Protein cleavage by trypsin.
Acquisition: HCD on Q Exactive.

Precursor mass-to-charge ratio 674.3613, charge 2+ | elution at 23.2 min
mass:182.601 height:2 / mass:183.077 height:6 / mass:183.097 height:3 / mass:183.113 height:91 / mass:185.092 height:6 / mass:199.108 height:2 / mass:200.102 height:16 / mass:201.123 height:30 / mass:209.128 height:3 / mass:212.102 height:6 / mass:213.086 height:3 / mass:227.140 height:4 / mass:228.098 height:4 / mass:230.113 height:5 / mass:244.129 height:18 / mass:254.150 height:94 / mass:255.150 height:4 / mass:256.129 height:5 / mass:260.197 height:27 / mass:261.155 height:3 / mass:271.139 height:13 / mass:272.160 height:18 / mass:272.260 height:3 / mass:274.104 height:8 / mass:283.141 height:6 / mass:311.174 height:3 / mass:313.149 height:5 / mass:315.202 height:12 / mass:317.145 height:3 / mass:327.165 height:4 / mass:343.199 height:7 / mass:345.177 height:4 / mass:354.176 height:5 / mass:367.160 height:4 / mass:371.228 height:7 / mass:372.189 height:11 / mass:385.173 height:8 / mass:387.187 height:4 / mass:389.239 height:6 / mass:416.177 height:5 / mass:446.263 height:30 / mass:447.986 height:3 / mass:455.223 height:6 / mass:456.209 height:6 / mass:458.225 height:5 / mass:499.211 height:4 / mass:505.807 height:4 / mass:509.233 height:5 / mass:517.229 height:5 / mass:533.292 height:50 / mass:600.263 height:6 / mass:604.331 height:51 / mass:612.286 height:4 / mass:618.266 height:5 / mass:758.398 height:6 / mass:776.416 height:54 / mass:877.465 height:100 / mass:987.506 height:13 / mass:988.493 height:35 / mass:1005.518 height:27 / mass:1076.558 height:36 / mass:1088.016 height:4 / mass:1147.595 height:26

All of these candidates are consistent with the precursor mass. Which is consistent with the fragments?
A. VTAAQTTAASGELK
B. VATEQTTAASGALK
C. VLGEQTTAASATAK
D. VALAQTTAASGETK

Candidate A: VTAAQTTAASGELK.

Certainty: 99%
Fragment annotation:
183.113  b(2)-18
200.102  AQ internal
201.123  b(2)
212.102  QT-18 internal
230.113  QT internal
244.129  TAA internal
254.150  b(3)-18
260.197  y(2)
271.139  AAQ internal
272.160  b(3)
274.104  SGE internal
315.202  a(4)
343.199  b(4)
345.177  TTAA internal
371.228  y(3)-18
372.189  TAAQ internal
387.187  SGEL internal
389.239  y(3)
446.263  y(4)
533.292  y(5)
604.331  y(6)
758.398  y(8)-18
776.416  y(8)
877.465  y(9)
987.506  y(10)-18
988.493  y(10)-17
1005.518  y(10)
1076.558  y(11)
1147.595  y(12)